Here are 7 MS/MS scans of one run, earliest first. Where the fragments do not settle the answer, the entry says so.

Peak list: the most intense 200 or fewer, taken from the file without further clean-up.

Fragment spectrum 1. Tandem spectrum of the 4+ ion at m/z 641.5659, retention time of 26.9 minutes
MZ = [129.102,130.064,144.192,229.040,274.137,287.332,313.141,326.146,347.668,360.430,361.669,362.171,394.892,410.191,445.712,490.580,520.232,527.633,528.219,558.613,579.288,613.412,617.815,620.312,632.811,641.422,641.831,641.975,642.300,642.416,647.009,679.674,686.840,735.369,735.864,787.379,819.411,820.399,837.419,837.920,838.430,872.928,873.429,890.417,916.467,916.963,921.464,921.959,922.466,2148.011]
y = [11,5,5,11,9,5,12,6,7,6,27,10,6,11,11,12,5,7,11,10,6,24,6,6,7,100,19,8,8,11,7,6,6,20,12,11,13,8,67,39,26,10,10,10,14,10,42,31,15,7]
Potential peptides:
* KHM[+15.9949]DPPPAPVQDRSPSPRHPDVS (confidence 90%)
Calculated monoisotopic mass: 2562.2398 Da
Share of listed intensity explained: 43%
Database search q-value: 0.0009
What each peak is: [(617.815, "y11^2"), (837.419, "y15^2"), (558.613, "y15^3"), (872.928, "y16^2"), (921.464, "y17^2"), (528.219, "b4"), (313.141, "b5^2"), (361.669, "b6^2"), (410.191, "b7^2"), (890.417, "b8"), (445.712, "b8^2"), (362.171, "b6^2+i"), (837.920, "y15^2+i"), (873.429, "y16^2+i"), (921.959, "y17^2+i"), (922.466, "y17^2+2i")]

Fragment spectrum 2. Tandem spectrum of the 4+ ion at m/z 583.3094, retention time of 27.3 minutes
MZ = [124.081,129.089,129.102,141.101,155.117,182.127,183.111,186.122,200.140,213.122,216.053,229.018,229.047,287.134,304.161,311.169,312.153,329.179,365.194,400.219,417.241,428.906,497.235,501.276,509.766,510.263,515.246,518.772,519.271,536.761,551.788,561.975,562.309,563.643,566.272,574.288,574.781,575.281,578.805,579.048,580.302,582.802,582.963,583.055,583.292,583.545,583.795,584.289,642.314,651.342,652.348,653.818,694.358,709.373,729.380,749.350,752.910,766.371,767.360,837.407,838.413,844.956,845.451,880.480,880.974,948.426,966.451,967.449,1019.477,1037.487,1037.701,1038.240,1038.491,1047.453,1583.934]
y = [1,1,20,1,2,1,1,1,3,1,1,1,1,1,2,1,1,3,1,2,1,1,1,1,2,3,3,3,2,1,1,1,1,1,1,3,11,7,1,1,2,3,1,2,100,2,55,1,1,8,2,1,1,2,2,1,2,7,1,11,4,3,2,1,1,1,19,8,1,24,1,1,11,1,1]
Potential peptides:
* KE[+57.0215]NAAAPSPVRAPAPSPAKEER (confidence 20%)
* K[+57.0215]ENAAAPSPVRAPAPSPAKEER (confidence 10%)
* none of these (confidence 70%)
Localization is not certain.
What each peak is for the leading candidate: [(304.161, "y2"), (729.380, "y6"), (365.194, "y6^2"), (752.910, "y14^2"), (844.956, "y16^2"), (563.643, "y16^3"), (880.480, "y17^2"), (642.314, "b6"), (709.373, "b14^2"), (287.134, "y2-NH3"), (578.805, "precursor-H2O^4"), (579.048, "precursor-NH3^4"), (845.451, "y16^2+i"), (880.974, "y17^2+i")]

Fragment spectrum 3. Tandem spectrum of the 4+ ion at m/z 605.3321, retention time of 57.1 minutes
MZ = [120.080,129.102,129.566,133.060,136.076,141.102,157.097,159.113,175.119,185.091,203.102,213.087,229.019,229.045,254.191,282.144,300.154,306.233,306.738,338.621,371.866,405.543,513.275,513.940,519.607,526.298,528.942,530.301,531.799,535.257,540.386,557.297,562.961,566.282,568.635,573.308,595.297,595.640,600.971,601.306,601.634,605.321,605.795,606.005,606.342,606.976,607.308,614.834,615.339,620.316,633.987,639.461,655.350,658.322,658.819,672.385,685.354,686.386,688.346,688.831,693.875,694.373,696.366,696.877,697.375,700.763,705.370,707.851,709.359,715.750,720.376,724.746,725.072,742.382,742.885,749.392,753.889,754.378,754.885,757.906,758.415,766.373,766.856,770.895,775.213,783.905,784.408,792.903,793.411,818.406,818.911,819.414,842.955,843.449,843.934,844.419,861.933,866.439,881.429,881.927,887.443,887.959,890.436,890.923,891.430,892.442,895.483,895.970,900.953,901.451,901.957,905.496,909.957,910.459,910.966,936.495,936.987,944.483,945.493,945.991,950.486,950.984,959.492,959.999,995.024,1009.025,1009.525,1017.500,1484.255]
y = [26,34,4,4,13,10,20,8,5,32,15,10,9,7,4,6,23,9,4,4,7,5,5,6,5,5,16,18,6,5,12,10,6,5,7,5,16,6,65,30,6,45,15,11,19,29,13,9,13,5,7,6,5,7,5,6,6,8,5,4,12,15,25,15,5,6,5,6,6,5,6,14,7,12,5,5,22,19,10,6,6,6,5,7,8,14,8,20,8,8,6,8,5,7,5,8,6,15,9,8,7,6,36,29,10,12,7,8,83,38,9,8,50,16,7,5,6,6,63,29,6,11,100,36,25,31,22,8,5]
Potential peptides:
* KK[+57.0215]LLVGSEDYGRDLTGVQNLR (confidence 65%)
* none of these (confidence 35%)
What each peak is: [(175.119, "y1"), (530.301, "y4"), (686.386, "y6"), (614.834, "y11^2"), (696.366, "y12^2"), (753.889, "y13^2"), (818.406, "y14^2"), (861.933, "y15^2"), (890.436, "y16^2"), (573.308, "y20^4"), (540.386, "b4"), (639.461, "b5"), (895.483, "b16^2"), (1009.025, "b18^2"), (513.275, "y4-NH3"), (881.429, "y16-H2O^2"), (615.339, "b11-H2O^2"), (693.875, "b12-NH3^2"), (936.495, "b17-NH3^2"), (136.076, "imm. Y"), (694.373, "b12-NH3^2+i"), (818.911, "y14^2+i"), (819.414, "y14^2+2i"), (881.927, "y16-H2O^2+i"), (1009.525, "b18^2+i")]

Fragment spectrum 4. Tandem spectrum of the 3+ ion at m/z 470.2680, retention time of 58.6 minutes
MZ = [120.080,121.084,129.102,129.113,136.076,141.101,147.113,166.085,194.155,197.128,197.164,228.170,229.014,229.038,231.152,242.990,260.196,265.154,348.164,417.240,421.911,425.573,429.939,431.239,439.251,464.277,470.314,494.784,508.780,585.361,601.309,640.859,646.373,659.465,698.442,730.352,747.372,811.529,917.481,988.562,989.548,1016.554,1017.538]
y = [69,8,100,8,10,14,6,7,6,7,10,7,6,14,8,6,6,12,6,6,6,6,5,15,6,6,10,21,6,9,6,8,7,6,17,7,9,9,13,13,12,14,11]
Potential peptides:
* KRFE[+57.0215]ELGVKFV (confidence 50%)
* KRFEE[+57.0215]LGVKFV (confidence 15%)
* none of these (confidence 35%)
Localization is not certain.
What each peak is for the leading candidate: [(265.154, "y2"), (197.128, "y3^2"), (640.859, "y10^2"), (747.372, "b5"), (917.481, "b7"), (1016.554, "b8"), (508.780, "b8^2"), (601.309, "b4-NH3"), (730.352, "b5-NH3"), (988.562, "a8"), (120.080, "imm. F"), (129.113, "imm. R"), (121.084, "imm. F+i")]

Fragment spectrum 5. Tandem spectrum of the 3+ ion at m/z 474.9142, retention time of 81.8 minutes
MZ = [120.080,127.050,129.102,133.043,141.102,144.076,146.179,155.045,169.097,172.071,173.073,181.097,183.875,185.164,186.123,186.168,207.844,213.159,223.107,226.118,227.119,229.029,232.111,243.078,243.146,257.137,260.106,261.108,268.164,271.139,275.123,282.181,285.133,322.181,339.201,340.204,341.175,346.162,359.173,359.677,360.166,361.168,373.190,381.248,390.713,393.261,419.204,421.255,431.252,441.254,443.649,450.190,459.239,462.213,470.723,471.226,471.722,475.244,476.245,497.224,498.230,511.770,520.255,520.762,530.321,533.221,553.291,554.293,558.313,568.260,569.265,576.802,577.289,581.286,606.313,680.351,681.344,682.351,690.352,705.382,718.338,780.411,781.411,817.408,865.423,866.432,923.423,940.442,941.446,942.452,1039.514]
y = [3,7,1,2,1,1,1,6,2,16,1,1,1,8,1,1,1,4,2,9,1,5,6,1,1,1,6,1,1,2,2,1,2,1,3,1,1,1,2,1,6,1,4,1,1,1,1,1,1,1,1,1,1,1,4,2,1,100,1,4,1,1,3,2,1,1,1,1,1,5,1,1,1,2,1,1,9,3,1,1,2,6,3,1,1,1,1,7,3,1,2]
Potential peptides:
* GNVLVC[+57.0215]VLAHHFG (confidence 99%)
Calculated monoisotopic mass: 1421.7238 Da
Share of listed intensity explained: 45%
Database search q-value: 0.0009
What each peak is: [(223.107, "y2"), (360.166, "y3"), (497.224, "y4"), (568.260, "y5"), (681.344, "y6"), (341.175, "y6^2"), (780.411, "y7"), (390.713, "y7^2"), (940.442, "y8"), (470.723, "y8^2"), (1039.514, "y9"), (520.255, "y9^2"), (576.802, "y10^2"), (172.071, "b2"), (271.139, "b3"), (155.045, "b2-NH3"), (144.076, "a2"), (243.146, "a3"), (185.164, "internal-VL-CO"), (213.159, "internal-VL"), (232.111, "internal-VC[+57.0215]-CO"), (257.137, "internal-HF-CO"), (260.106, "internal-VC[+57.0215]"), (275.123, "internal-HH"), (285.133, "internal-HF"), (346.162, "internal-AHH"), (359.173, "internal-VC[+57.0215]V"), (373.190, "internal-LVC[+57.0215]"), (421.255, "internal-VLAH"), (120.080, "imm. F"), (133.043, "imm. C(cam)"), (173.073, "b2+i"), (186.168, "internal-VL-CO+i"), (261.108, "internal-VC[+57.0215]+i"), (361.168, "y3+i"), (471.226, "y8^2+i"), (498.230, "y4+i"), (569.265, "y5+i"), (682.351, "y6+i"), (781.411, "y7+i"), (941.446, "y8+i"), (942.452, "y8+2i")]

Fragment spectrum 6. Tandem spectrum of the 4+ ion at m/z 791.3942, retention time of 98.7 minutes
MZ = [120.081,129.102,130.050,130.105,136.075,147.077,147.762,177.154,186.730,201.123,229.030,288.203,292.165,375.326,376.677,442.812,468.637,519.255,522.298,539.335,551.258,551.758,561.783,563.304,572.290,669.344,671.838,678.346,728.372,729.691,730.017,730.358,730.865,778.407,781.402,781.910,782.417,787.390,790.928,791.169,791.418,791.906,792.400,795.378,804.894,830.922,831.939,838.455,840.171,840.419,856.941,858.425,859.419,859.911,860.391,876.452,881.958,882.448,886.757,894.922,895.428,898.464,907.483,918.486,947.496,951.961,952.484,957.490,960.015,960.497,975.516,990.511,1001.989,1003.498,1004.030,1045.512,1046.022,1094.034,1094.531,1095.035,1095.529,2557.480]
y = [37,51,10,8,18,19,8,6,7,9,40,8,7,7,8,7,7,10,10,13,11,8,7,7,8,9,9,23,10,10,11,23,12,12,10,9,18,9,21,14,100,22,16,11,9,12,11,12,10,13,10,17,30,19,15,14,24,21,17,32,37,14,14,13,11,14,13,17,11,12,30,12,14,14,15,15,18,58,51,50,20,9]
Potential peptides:
* KYSIGEPTVPSTLAEEFTYNPFMRVRE isolated at M+1 (confidence 90%)
Calculated monoisotopic mass: 3160.5539 Da
Share of listed intensity explained: 39%
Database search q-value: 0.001
What each peak is: [(730.358, "y11^2"), (859.419, "y13^2"), (894.922, "y14^2"), (1001.989, "y16^2"), (1045.512, "y17^2"), (1094.034, "y18^2"), (729.691, "y18^3"), (957.490, "y25^3"), (292.165, "b2"), (678.346, "b6"), (876.452, "b8"), (975.516, "b9"), (130.050, "y1-H2O"), (858.425, "b8-H2O"), (778.407, "b15-H2O^2"), (120.081, "imm. F"), (136.075, "imm. Y"), (730.865, "y11^2+i"), (895.428, "y14^2+i"), (1046.022, "y17^2+i"), (1094.531, "y18^2+i"), (1095.035, "y18^2+2i"), (1095.529, "y18^2+3i")]

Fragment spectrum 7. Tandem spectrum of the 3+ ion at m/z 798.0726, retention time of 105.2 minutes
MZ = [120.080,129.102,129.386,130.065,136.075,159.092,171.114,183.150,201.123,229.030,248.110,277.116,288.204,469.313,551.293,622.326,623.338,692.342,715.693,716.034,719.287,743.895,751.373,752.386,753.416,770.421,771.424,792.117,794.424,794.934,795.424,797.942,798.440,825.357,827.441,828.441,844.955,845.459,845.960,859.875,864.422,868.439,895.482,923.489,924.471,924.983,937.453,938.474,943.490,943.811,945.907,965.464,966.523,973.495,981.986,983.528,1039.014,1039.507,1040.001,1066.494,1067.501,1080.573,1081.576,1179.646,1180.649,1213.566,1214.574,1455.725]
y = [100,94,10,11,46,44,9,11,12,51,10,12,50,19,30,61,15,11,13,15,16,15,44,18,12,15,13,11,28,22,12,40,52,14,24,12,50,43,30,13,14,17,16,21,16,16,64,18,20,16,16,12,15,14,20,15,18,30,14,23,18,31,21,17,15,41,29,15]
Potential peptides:
* KQIVWN[+0.9840]GPVGVFEWEAFARGT (confidence 95%)
Calculated monoisotopic mass: 2391.2012 Da
Share of listed intensity explained: 37%
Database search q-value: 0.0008
What each peak is: [(551.293, "y5"), (622.326, "y6"), (751.373, "y7"), (937.453, "y8"), (1066.494, "y9"), (1213.566, "y10"), (469.313, "b4"), (770.421, "b6"), (827.441, "b7"), (1080.573, "b10"), (1179.646, "b11"), (120.080, "b2-H2O^2"), (159.092, "imm. W"), (771.424, "b6+i"), (828.441, "b7+i"), (1067.501, "y9+i"), (1081.576, "b10+i"), (1180.649, "b11+i"), (1214.574, "y10+i")]

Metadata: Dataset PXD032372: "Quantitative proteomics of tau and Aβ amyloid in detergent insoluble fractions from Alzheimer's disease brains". The sample was taken from Homo sapiens. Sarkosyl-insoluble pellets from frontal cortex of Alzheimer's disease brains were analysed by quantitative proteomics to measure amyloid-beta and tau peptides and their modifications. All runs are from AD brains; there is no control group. The sample: material: frontal cortex; clinical group: Alzheimer's disease. enzyme=Lys-N. Acquired on Orbitrap Eclipse with HCD.